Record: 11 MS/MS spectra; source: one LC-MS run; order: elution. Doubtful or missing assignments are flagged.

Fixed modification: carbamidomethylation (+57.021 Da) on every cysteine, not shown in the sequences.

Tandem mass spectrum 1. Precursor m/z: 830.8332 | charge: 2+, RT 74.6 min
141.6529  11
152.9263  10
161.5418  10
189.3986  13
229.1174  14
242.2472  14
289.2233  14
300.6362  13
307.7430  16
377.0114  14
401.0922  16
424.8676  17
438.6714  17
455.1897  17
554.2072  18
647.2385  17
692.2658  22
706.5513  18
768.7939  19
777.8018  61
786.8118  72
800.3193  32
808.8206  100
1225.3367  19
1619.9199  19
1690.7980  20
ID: not identified

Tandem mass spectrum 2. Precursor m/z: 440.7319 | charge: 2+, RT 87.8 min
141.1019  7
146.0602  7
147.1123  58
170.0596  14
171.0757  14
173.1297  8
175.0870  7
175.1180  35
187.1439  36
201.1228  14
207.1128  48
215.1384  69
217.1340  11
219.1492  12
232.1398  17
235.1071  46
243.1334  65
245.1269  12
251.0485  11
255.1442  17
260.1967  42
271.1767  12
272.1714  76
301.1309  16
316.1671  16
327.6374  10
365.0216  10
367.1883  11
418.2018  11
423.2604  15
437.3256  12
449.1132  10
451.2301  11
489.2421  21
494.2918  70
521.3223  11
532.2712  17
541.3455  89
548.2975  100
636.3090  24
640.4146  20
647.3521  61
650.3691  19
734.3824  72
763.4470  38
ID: not identified

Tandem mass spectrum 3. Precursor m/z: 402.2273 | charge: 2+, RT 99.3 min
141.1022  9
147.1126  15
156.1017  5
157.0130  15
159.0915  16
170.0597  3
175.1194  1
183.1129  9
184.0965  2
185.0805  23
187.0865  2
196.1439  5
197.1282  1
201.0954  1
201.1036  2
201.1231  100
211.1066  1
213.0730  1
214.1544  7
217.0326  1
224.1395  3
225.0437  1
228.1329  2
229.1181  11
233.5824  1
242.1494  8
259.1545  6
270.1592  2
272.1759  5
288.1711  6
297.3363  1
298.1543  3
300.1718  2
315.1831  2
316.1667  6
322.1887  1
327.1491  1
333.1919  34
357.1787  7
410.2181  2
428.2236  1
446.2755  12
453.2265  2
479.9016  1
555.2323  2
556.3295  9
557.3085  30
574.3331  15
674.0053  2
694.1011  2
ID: unassigned

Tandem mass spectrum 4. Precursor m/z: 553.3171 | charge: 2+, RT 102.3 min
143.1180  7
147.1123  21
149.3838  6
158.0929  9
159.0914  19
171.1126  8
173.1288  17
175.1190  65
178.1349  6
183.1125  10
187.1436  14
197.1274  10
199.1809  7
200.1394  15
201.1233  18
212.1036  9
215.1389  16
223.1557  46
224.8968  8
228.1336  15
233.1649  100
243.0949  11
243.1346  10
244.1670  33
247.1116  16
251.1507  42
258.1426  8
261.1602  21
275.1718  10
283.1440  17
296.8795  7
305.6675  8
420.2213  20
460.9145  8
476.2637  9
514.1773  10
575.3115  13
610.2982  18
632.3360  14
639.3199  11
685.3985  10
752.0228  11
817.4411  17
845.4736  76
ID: no peptide assigned

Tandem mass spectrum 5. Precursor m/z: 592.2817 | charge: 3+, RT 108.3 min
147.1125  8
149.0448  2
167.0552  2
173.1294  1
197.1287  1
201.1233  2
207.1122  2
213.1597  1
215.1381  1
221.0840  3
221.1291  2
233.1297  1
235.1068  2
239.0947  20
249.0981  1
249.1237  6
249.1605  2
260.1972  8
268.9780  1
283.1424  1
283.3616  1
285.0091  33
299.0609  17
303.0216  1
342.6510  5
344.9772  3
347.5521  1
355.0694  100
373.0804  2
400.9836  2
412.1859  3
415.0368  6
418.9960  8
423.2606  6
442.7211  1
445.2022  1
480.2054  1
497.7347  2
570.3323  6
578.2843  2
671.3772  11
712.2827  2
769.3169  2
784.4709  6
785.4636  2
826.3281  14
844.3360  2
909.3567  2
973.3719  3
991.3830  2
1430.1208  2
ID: EQMHGFGGM[+15.9949]ITFYIK [98%]
Backbone bonds with an ion: 7 of 14
Fragment matches: 826.3281 b8-H2O+, 671.3772 y5+, 147.1125 y1+, 260.1972 y2+, 423.2606 y3+, 570.3323 y4+, 784.4709 y6+, 973.3719 b9-H2O+, 412.1859 TFY internal, 769.3169 b7-H2O+, 844.3360 b8+, 991.3830 b9+, 712.2827 b6-H2O+

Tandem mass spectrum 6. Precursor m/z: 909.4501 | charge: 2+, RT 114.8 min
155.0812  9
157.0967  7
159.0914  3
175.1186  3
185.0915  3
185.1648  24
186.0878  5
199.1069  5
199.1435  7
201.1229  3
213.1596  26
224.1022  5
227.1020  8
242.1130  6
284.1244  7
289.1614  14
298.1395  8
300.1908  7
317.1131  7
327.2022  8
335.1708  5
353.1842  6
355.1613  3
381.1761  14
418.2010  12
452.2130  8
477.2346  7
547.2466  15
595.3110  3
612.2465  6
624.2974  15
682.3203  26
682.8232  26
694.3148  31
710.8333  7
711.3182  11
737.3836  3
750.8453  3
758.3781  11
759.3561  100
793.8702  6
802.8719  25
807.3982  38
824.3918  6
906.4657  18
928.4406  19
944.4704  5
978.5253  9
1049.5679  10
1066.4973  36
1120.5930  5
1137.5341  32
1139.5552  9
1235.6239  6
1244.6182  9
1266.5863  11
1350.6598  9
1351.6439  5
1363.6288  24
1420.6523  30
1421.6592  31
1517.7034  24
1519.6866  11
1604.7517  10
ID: not identified
Some peaks fit a peptide that may have been co-isolated: IVNAADDAAGLAISENFK, charge 2, m/z 909.97; its peaks: 213.1596 b2+, 327.2022 b3+, 624.2974 y5+, 737.3836 y6+, 978.5253 y9+, 1049.5679 y10+, 1120.5930 y11+, 1235.6239 y12+, 1350.6598 y13+

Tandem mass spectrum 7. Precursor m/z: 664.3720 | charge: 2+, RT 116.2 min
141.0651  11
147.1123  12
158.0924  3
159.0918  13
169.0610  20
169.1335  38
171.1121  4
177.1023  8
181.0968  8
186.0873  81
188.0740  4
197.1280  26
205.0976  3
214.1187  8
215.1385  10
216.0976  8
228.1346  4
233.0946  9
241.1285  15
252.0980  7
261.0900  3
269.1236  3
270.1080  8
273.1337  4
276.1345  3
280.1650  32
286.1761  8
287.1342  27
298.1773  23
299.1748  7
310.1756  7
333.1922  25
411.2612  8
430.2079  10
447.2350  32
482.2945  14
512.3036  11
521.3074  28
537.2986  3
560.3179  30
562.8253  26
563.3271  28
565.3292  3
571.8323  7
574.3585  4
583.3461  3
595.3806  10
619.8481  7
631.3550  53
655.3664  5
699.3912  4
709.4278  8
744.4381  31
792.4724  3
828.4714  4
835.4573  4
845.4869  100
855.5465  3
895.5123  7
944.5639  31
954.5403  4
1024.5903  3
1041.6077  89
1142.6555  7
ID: LNLGEGIAGWVAK [50%]
Fragment matches: 631.3550 y6+, 744.4381 y7+, 560.3179 y5+, 159.0918 immonium W, 147.1123 y1+, 655.3664 precursor-H2O++, 228.1346 b2+

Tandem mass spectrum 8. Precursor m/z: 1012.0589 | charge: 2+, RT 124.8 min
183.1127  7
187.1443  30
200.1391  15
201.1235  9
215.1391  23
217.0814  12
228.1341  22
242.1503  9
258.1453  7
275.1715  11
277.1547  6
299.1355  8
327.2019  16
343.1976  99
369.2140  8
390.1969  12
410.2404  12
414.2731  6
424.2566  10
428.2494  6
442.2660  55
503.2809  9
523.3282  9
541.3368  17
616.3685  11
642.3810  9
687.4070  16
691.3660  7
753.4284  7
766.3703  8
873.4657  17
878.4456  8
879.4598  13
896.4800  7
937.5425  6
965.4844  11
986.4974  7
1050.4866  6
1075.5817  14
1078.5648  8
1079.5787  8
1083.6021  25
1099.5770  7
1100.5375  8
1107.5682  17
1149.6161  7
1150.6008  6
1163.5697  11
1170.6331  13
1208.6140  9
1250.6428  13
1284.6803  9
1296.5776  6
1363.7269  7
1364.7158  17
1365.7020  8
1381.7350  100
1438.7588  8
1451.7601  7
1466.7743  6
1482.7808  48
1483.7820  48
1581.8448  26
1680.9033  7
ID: TIQVVTPNSPLGEALLDQK [99%]
Backbone bonds with an ion: 14 of 18 | Protein: Transcription elongation factor GreA/GreB C-terminal domain-containing protein (Bd3631, Q6MHB9) | Protein's organism: Bdellovibrio bacteriovorus
Fragment matches: 1381.7350 y13+, 343.1976 b3+, 442.2660 b4+, 1483.7820 y14+ 13C, 1482.7808 y14+, 187.1443 a2+, 1581.8448 y15+, 1083.6021 y10+, 215.1391 b2+, 228.1341 QV internal, 1364.7158 y13-NH3+, 541.3368 b5+, 873.4657 y8+, 687.4070 y6+, 327.2019 QVV internal, 200.1391 QV-CO internal, 1170.6331 y11+, 390.1969 y3+, 275.1715 y2+, 616.3685 y5+, 424.2566 b4-H2O+, 642.3810 b6+, 201.1235 VT internal, 523.3282 b5-H2O+, 503.2809 y4+, 242.1503 IQ internal, 1284.6803 y12+, 299.1355 PNS internal, 258.1453 y2-NH3+, 691.3660 y13++, 896.4800 y17-NH3++, 1680.9033 y16+, 1363.7269 y13-H2O+, 183.1127 VT-H2O internal, 428.2494 QVVT internal, 414.2731 a4+

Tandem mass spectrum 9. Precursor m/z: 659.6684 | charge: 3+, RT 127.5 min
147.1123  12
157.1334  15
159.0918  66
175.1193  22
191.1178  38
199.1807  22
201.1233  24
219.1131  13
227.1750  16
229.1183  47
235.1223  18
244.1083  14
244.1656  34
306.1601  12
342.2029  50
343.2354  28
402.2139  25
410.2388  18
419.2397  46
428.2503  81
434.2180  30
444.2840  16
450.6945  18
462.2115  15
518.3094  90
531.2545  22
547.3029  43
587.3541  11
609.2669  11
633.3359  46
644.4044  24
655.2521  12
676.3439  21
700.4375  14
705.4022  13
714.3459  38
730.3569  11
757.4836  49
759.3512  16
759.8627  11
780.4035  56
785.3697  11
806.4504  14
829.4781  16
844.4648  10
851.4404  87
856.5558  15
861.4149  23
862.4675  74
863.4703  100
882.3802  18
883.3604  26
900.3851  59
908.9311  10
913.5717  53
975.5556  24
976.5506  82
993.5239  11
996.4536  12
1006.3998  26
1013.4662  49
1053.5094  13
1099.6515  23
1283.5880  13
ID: QYHNEIDLIAFDVPFR [99%]
Backbone bonds with an ion: 8 of 15 | Protein: DUF429 domain-containing protein (Bd1028, Q6MP38) | Protein's organism: Bdellovibrio bacteriovorus
Fragment matches: 518.3094 y4+, 851.4404 y7+, 900.3851 b7+, 780.4035 y6+, 342.2029 IDL internal, 1013.4662 b8+, 419.2397 y3+, 633.3359 y5+, 883.3604 b7-NH3+, 402.2139 y3-NH3+, 175.1193 y1+, 450.6945 b7++, 882.3802 b7-H2O+, 655.2521 b5-NH3+

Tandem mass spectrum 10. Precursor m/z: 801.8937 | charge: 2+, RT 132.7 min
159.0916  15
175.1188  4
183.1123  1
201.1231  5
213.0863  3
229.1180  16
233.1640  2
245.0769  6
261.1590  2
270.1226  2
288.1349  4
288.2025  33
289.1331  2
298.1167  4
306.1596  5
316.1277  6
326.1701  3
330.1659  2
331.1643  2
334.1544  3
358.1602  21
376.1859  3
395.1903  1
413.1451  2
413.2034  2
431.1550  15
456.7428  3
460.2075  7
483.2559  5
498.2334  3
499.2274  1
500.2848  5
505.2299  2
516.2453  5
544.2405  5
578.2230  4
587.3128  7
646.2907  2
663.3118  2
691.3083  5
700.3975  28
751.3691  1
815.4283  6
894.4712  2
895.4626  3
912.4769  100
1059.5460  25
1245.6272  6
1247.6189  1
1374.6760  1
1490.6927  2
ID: IDEWFPDLSPDLR [99%]
Backbone bonds with an ion: 10 of 12 | Protein: Ribosomal RNA small subunit methyltransferase G 3 (rsmG3, Q6MGL7) | Protein's organism: Bdellovibrio bacteriovorus
Fragment matches: 912.4769 y8+, 288.2025 y2+, 700.3975 y6+, 1059.5460 y9+, 358.1602 b3+, 229.1180 b2+, 159.0916 immonium W, 431.1550 DEW internal, 587.3128 y5+, 245.0769 DE internal, 815.4283 y7+, 316.1277 EW internal, 1245.6272 y10+, 544.2405 b4+, 516.2453 a4+, 201.1231 a2+, 306.1596 WF-CO internal, 500.2848 y4+, 691.3083 b5+, 483.2559 y4-NH3+, 175.1188 y1+, 298.1167 EW-H2O internal, 288.1349 EW-CO internal, 578.2230 DEWF internal, 456.7428 y8++, 213.0863 PD internal, 334.1544 WF internal, 326.1701 PDL internal, 663.3118 a5+, 413.1451 DEW-H2O internal, 330.1659 a3+, 894.4712 y8-H2O+, 413.2034 PDLS internal, 1374.6760 y11+

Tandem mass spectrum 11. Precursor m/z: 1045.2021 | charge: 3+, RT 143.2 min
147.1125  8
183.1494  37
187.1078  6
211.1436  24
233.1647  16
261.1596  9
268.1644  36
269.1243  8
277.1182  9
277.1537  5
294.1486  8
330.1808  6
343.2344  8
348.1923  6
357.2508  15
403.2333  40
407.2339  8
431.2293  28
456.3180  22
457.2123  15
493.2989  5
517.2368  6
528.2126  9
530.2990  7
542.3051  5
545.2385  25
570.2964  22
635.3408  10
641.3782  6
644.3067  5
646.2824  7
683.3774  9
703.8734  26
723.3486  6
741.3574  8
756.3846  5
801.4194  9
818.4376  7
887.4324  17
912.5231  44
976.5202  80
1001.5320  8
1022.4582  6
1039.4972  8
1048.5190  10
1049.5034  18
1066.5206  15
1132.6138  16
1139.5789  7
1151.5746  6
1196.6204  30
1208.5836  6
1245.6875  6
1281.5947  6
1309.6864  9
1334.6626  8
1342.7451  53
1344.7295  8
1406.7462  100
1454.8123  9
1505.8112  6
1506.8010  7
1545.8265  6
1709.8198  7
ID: not identified

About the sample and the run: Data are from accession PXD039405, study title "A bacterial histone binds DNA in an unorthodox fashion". Digestion of the proteins employed trypsin. These are HCD spectra.